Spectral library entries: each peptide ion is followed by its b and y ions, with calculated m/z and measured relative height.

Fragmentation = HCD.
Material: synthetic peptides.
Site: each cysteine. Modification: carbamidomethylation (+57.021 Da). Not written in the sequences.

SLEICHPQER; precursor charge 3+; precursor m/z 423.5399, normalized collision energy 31
175.119 15 y1
201.123 15 b2
265.140 4 y4^2+
304.162 3 y2
330.166 1 b3
333.670 15 y5^2+
413.685 19 y6^2+
432.220 4 y3
470.227 9 y7^2+
529.273 100 y4
534.748 12 y8^2+
591.290 2 y9^2+
666.332 30 y5
826.362 25 y6
939.447 2 y7

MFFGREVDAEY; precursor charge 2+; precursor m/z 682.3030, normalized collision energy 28
182.081 100 y1
279.116 41 b2
311.124 8 y2
382.161 4 y3
426.185 2 b3
491.726 7 b8^2+
497.188 2 y4
591.766 2 b10^2+
639.307 2 b5
768.350 6 b6
867.418 11 b7
881.400 2 y7
938.421 12 y8
982.445 21 b8
1053.482 27 b9
1085.490 35 y9
1182.525 18 b10
1232.558 2 y10

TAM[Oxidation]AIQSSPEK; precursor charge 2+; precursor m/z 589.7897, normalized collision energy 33
147.113 34 y1
173.092 61 b2
320.127 37 b3
373.208 76 y3
391.165 52 b4
460.240 30 y4
503.747 44 y9^2+
504.249 29 b5
547.272 60 y5
675.331 96 y6
788.415 69 y7
859.452 100 y8
1006.487 37 y9